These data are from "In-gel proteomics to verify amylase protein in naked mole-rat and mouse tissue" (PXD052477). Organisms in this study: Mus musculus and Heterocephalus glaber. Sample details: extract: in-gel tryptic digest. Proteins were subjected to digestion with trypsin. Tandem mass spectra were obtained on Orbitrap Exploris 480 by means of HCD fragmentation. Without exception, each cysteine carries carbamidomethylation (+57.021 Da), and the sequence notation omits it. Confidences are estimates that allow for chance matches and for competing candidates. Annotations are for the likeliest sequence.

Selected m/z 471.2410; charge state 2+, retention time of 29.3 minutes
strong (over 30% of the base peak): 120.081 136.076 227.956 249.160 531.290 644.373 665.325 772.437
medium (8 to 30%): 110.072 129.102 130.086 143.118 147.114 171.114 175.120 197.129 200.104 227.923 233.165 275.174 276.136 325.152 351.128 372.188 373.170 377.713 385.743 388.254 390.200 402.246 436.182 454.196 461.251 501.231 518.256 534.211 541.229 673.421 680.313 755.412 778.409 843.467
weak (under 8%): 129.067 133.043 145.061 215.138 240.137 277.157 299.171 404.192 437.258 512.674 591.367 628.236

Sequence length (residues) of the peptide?
It contains 7 residues.

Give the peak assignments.
147.114 (y(1) +K) | 390.200 (y(3) +QD) | 518.256 (y(4) +Q) | 665.325 (y(5) +F) | 778.409 (y(6) +L) | 277.157 (b(2) +YL) | 129.102 (y(1)-H2O) | 130.086 (y(1)-NH3) | 372.188 (y(3)-H2O) | 373.170 (y(3)-NH3) | 501.231 (y(4)-NH3) | 249.160 (a(2)) | 404.192 (FQQ internal) | 120.081 (immonium F) | 136.076 (immonium Y)

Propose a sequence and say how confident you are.
YLFQQDK 0.98

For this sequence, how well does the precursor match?
Calculation gives m/z 471.2400, hence an error of +2.1 ppm.

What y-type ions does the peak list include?
y1, y3, y4, y5 and y6.

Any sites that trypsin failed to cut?
No missed sites.